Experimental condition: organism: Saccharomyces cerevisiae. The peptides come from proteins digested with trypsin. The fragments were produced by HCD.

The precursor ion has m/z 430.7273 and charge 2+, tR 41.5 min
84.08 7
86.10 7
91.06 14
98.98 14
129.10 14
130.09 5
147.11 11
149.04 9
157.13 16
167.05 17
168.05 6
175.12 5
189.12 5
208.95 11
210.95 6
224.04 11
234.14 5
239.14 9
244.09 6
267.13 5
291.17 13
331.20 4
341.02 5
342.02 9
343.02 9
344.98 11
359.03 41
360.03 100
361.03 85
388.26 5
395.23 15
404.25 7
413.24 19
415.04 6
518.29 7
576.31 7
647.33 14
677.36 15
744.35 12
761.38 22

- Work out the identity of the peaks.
  84.08: immonium K-NH3; 86.10: immonium L/I; 129.10: y1-H2O; 130.09: y1-NH3; 147.11: y1; 234.14: y2; 291.17: y3; 404.25: y4; 518.29: y5; 647.33: y6; 744.35: y7-NH3; 761.38: y7

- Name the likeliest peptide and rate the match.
  VNENIGSK (prob. 0.99)